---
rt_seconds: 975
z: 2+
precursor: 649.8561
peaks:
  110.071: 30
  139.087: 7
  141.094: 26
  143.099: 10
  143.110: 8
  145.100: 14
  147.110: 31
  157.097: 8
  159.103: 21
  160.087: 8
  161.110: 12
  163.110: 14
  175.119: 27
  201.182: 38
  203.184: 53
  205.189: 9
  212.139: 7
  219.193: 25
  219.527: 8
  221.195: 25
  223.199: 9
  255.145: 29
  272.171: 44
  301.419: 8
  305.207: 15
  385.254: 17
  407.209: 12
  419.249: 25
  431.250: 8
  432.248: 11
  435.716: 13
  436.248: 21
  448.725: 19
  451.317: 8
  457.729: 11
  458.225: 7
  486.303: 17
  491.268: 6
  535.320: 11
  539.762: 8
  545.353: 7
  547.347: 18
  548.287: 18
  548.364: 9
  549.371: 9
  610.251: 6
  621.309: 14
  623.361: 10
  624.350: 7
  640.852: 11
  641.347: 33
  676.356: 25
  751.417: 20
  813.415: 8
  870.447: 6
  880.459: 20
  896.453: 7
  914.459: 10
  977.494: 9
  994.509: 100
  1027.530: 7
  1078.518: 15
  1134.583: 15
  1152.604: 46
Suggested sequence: [+304.2054]-NEQHTLPR [99%]
Mods: an iTRAQ 8-plex tag on the N-terminus; Calculated mass: 1297.7046 Da; Error: -5.3 ppm; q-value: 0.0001; From protein: Peritrophin-44-like protein (C7M84_008577, A0A3R7P1R8); Position in protein: 73-80; Neutral mass: 1297.698 Da; Residues the ladder does not order: none
Matched peaks:
H immonium	110.071
y1	175.119
y2-NH3	255.145
y2	272.171
y3	385.254
b4^2+	407.209
b1	419.249
b5-H2O^2+	448.725
b5^2+	457.729
y4	486.303
b2	548.287
y5	623.361
p-H2O^2+	640.852
p-NH3^2+	641.347
b3	676.356
y6	751.417
b4	813.415
y7	880.459
b5-H2O	896.453
b5	914.459
b6	1027.530

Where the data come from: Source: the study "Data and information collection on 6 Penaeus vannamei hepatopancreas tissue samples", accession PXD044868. The sample was taken from Penaeus vannamei. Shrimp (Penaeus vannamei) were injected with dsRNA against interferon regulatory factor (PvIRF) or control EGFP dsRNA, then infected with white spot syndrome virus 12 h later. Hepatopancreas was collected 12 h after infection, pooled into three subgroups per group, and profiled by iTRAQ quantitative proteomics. Digestion was done with trypsin. Instrument = Q Exactive HF.